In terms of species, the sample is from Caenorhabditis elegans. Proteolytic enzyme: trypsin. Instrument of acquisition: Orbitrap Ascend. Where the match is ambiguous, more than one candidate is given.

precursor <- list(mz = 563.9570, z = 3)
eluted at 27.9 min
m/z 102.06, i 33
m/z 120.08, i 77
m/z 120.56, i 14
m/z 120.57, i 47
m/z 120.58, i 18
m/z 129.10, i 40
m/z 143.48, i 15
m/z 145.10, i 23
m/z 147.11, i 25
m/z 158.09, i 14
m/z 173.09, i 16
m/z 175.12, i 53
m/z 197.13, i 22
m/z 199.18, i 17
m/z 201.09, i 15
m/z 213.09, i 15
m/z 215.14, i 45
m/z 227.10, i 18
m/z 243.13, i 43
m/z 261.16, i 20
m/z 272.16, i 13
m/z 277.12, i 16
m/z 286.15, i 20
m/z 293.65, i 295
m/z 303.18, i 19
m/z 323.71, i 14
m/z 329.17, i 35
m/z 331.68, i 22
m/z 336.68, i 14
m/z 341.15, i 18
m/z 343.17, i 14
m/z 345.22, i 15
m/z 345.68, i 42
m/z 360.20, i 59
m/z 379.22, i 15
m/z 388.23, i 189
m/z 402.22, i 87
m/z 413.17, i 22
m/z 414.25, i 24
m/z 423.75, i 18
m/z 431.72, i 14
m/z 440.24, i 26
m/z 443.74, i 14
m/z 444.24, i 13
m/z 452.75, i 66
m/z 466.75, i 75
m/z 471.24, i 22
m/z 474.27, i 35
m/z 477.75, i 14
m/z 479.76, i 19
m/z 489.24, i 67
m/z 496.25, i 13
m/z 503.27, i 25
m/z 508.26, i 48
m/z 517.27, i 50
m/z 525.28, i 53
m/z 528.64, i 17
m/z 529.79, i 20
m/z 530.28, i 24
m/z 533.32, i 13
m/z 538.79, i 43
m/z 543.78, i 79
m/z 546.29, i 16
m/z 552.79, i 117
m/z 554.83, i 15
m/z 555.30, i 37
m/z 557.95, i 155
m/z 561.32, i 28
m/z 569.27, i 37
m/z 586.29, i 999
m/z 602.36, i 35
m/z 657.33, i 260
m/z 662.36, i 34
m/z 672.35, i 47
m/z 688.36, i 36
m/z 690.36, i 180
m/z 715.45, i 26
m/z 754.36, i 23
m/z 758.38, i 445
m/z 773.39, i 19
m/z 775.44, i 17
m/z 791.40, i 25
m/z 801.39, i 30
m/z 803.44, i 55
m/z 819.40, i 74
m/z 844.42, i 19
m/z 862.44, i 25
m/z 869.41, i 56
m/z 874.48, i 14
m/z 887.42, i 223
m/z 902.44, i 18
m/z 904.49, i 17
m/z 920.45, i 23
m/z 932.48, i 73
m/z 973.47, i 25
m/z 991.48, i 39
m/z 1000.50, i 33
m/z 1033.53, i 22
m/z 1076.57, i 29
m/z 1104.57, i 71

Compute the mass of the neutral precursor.
It comes to 1688.849 Da, via (m/z − 1.00728) × 3.

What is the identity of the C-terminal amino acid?
R, that is, arginine.

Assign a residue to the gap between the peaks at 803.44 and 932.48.
Measured gap 129.04 versus residue mass 129.04: a match to glutamate (E).

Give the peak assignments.
175.12 [y1], 360.20 [y3], 489.24 [y4], 586.29 [y5], 293.65 [y5++], 657.33 [y6], 329.17 [y6++], 758.38 [y7], 887.42 [y8], 1000.50 [y9], 286.15 [b2], 414.25 [b3], 561.32 [b4], 690.36 [b5], 345.68 [b5++], 803.44 [b6], 402.22 [b6++], 932.48 [b7], 466.75 [b7++], 1033.53 [b8], 517.27 [b8++], 1104.57 [b9], 552.79 [b9++], 158.09 [y1-NH3], 343.17 [y3-NH3], 569.27 [y5-NH3], 869.41 [y8-H2O], 272.16 [b4-H2O++], 672.35 [b5-H2O], 336.68 [b5-H2O++], 508.26 [b8-H2O++], 543.78 [b9-H2O++], 533.32 [a4], 662.36 [a5], 775.44 [a6], 904.49 [a7], 1076.57 [a9], 557.95 [parent-H2O+++], 145.10 [internal TA-CO], 173.09 [internal TA], 215.14 [internal EI-CO], 227.10 [internal PE], 243.13 [internal EI], 277.12 [internal FE], 341.15 [internal PEN], 102.06 [E immonium], 120.08 [F immonium]

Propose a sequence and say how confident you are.
REKFEIETAPENAR
Reliability: firm, 99%
Competing matches: none

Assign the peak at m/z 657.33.
That's y6 at m/z 657.33, in other words the last 6 residues (APENAR), charge 1+.

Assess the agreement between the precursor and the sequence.
A theoretical m/z of 563.9567 puts the error at +0.6 ppm.

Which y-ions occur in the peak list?
y1, y3, y4, y5, y6, y7, y8 and y9.

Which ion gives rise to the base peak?
The ion y5 accounts for m/z 586.29: the last 5 residues (PENAR), charge 1+.